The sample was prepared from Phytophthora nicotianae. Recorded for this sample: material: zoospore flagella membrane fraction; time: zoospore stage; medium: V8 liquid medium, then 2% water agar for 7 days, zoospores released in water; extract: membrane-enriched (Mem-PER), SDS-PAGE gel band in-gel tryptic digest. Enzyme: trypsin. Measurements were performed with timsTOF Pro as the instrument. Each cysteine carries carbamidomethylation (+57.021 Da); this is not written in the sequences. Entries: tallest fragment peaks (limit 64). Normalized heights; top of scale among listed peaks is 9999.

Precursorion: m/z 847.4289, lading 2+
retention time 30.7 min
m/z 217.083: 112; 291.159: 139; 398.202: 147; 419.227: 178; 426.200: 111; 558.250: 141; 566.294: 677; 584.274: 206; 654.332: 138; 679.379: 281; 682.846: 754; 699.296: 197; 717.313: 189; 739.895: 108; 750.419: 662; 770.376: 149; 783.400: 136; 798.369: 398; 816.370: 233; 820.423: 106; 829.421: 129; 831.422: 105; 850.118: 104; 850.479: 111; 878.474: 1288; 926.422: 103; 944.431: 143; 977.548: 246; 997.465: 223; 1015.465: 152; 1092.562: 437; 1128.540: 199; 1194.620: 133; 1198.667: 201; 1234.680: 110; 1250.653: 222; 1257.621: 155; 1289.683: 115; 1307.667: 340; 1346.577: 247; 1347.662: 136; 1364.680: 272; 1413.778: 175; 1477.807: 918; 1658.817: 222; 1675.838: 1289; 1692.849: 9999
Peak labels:
m/z 878.474: y8
m/z 682.846: y14^2
m/z 566.294: y5
m/z 750.419: y7
m/z 1092.562: y10
m/z 798.369: b9-H2O
m/z 1307.667: y13
m/z 679.379: y6
m/z 1364.680: y14
m/z 977.548: y9
m/z 816.370: b9
m/z 997.465: b11-H2O
m/z 1250.653: y12
m/z 584.274: b7-H2O
m/z 1128.540: b12
m/z 699.296: b8-H2O
m/z 717.313: b8
m/z 419.227: y4
m/z 1257.621: b13-H2O
m/z 1015.465: b11
m/z 944.431: b10
m/z 654.332: y13^2
m/z 1347.662: y14-NH3
m/z 217.083: b2
m/z 426.200: b5-H2O
m/z 926.422: b10-H2O
Peptide: ESIGGGTDVQALFQSGK [near certain]
PTMs: none | Chemical formula: C72H116N20O27 | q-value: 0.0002 | Neutral mass: 1692.843 Da | Residues whose order the peaks leave open: E1-S2, G6-T7, Q14-K17